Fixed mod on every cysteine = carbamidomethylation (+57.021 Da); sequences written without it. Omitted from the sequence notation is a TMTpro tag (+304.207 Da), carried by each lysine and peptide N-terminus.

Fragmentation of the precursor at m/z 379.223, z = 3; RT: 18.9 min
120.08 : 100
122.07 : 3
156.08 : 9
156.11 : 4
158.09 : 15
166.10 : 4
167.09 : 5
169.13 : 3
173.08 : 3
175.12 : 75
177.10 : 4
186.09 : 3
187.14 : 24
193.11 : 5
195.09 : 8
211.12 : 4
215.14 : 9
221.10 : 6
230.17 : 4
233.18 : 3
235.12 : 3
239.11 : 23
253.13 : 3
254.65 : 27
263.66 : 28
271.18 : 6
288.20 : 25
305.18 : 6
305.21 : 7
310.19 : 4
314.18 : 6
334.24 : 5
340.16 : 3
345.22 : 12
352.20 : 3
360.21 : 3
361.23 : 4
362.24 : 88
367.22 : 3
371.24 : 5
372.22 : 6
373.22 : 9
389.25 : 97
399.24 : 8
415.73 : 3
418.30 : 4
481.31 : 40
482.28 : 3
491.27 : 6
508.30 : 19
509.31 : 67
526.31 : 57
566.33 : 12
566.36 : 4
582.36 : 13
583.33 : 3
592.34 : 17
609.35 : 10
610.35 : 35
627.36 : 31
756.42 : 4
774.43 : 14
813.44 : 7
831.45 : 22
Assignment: GFTHTLR
How sure: near certain, 99%
Alternatives: none
Mods: only the fixed ones; Explained intensity: 85%; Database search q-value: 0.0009; Source protein: WD repeat-containing protein 91 (Wdr91, Q7TMQ7); Position in protein: 20-26; Taxon: Mus musculus
Labelled peaks: 120.08 (immonium F), 389.25 (y3), 362.24 (b1), 175.12 (y1), 509.31 (b2), 526.31 (y4), 481.31 (a2), 610.35 (b3), 627.36 (y5), 263.66 (y4^2), 254.65 (y4-H2O^2), 288.20 (y2), 187.14 (internal TL-CO), 239.11 (internal TH), 508.30 (y4-H2O), 592.34 (b3-H2O), 158.09 (y1-NH3), 774.43 (y6), 582.36 (a3), 609.35 (y5-H2O), 215.14 (internal TL), 373.22 (precursor-H2O^3), 305.21 (intact tag), 305.18 (y5-H2O^2), 271.18 (y2-NH3), 221.10 (internal TH-H2O), 314.18 (y5^2), 372.22 (y3-NH3), 334.24 (a1), 371.24 (y3-H2O), 211.12 (internal TH-CO), 756.42 (y6-H2O), 415.73 (b5-H2O^2), 352.20 (internal HTL), 340.16 (internal THT)

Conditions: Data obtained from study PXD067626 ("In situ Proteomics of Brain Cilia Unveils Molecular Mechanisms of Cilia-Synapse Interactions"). Sampled organism(s): Mus musculus. Recorded for this sample: extract: streptavidin-enriched biotinylated proteins; fraction: fraction 9. The peptides result from digestion with trypsin. Dissociation method: HCD.